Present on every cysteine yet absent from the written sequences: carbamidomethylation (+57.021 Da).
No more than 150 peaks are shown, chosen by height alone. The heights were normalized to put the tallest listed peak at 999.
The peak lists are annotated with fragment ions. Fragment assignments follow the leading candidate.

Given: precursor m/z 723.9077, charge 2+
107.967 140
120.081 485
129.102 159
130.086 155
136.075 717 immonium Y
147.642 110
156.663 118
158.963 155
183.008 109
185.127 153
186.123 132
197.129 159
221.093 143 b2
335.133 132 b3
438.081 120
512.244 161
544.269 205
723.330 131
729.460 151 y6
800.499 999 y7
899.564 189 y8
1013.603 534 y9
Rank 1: YGNVNVATLLLNR
ID confidence: near certain
Molecular formula: C64H107N19O19
Precursor mass error: +1.2 ppm
Share of listed intensity explained: 53%
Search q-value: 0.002
Source protein: Ankyrin-2 (Ank2, Q8C8R3)
Location: 243-255
Protein's organism: Mus musculus
Measured neutral mass: 1445.801 Da
Cleavage: one end was not made by the enzyme
Residues the ladder does not order: Y1-G2, T8-R13

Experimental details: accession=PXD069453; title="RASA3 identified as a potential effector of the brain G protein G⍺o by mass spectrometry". The sample originates from Mus musculus. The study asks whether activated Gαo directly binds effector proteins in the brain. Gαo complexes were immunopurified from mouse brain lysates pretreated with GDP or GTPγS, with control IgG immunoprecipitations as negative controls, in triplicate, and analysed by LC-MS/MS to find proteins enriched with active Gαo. The sample: material: whole brain lysate immunoprecipitate; treatment: control IgG IP; extract: gel plug in-gel tryptic digest. The digest was prepared with trypsin. Recorded with HCD fragmentation (instrument: Q Exactive Plus).